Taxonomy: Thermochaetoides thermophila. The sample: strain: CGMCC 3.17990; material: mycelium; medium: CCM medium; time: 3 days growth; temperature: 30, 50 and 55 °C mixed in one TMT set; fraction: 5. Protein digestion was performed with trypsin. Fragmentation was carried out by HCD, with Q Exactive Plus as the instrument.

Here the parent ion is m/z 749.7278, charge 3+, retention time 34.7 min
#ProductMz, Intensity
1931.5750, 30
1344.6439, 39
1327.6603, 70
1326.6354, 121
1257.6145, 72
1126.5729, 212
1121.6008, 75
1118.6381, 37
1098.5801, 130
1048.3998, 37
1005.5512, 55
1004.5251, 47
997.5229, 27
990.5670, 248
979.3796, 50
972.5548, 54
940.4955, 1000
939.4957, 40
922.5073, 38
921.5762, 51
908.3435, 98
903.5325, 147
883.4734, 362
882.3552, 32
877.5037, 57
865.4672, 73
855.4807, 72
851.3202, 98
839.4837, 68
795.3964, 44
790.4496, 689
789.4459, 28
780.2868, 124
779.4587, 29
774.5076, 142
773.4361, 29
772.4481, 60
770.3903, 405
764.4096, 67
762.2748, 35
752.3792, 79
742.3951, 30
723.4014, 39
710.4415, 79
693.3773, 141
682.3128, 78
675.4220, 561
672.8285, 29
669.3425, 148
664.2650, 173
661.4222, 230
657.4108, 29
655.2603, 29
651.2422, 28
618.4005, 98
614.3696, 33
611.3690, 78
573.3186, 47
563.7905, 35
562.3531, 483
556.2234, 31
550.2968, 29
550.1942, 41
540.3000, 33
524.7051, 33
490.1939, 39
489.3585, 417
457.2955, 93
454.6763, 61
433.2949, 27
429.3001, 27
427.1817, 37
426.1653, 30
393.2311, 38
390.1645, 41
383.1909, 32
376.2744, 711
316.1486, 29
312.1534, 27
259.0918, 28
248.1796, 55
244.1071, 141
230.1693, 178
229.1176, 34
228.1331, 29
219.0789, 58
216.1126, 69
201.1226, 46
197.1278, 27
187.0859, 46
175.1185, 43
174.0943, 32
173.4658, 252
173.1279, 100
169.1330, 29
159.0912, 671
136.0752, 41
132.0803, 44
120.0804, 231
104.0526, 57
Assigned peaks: b6 (940.50) | y1 (376.27) | y5 (790.45) | imm. W (159.09) | y4 (675.42) | y2 (489.36) | b4 (770.39) | b5 (883.47) | y7 (990.57) | imm. F (120.08) | b7 (1126.57) | whole tag (230.17) | b3 (669.34) | y6 (903.53) | internal GW (244.11) | a7 (1098.58) | b9-H2O (1326.64) | internal SI-CO (173.13) | y3 (618.40) | b4-H2O (752.38) | y8 (1121.60) | b5-H2O (865.47) | a5 (855.48) | b8 (1257.61) | internal GW-CO (216.11) | internal MS (219.08) | imm. M (104.05) | y7-H2O (972.55) | internal SI (201.12) | imm. Y (136.08) | b9 (1344.64) | b1 (393.23) | internal ID (229.12) | b2 (540.30) | a4 (742.40) | internal SID (316.15) | y4-H2O (657.41)
Assignment: (+229.16)-YFETIGWMSIDGELK(+229.16), probability 0.99
Formula: C99[13C]8H161N19[15N]2O29S | Theoretical neutral mass: 2246.1699 Da | Intensity explained: 65% | Species: Chaetomium thermophilum | Observed mass: 2246.162 Da | Order not fixed by the main ion series: none